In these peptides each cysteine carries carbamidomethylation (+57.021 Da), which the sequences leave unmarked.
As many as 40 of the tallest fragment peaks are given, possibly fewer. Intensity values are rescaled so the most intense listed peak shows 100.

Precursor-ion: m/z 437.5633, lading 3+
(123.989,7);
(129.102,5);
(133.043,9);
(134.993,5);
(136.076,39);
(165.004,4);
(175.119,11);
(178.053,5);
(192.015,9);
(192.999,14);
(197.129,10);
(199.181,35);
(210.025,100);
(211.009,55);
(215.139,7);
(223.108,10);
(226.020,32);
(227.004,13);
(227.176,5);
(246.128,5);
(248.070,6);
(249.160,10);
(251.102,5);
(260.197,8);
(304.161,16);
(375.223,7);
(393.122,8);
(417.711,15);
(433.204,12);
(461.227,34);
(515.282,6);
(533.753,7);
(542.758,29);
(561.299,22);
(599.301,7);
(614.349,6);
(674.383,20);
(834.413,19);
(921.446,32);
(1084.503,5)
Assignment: IIYSCLKEER (confidence 99%)
Modified residues: only the fixed ones
Elemental formula: C57H95N15O18S
Matched intensity: 52%
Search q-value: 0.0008
Species: Homo sapiens
Measured neutral mass: 1309.668 Da
Order not shown by the fragments: none
Interpreted peaks:
imm. C(cam): 133.04
imm. Y: 136.08
y1: 175.12
a2: 199.18
internal YS-CO: 223.11
b2: 227.18
internal SC: 248.07
internal YS: 251.10
y2: 304.16
y6 2+: 417.71
y3: 433.20
y7 2+: 461.23
y8-H2O 2+: 533.75
y8 2+: 542.76
y4: 561.30
y9 2+: 599.30
y5: 674.38
y6: 834.41
y7: 921.45
y8: 1084.50

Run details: The peptides result from digestion with trypsin. Fragment spectra were generated by HCD and measured on Q Exactive.